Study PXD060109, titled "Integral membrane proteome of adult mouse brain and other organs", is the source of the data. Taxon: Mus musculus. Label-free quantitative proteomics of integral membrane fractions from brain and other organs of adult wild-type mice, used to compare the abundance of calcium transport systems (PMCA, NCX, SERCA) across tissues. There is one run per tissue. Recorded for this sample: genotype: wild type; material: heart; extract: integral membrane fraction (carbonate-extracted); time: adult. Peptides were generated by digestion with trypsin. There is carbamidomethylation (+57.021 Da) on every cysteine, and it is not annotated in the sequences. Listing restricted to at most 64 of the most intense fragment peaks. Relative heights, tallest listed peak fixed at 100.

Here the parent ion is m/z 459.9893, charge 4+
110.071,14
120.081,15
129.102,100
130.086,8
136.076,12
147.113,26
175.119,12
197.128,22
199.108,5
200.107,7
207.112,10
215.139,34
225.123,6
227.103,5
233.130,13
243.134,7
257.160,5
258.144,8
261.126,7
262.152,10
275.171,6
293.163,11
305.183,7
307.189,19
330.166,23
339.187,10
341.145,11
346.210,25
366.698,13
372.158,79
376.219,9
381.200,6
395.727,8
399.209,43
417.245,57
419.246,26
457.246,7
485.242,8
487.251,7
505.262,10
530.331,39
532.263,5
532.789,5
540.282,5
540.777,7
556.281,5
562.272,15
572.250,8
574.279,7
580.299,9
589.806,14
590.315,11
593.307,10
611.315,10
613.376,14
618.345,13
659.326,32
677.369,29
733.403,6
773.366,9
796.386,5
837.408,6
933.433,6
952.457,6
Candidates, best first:
1. (fo)-VKTDRPLPENPYHSR	30%
2. VKT(fo)DRPLPENPYHSR	5%
Localization is not certain.
Fragment assignments for the first candidate:
175.119: y1
262.152: y2
399.209: y3
200.107: y3++
562.272: y4
659.326: y5
330.166: y5++
773.366: y6
532.789: b9++
589.806: b10++
381.200: y3-H2O
611.315: b5-NH3
341.145: PEN internal
110.071: imm H
136.076: imm Y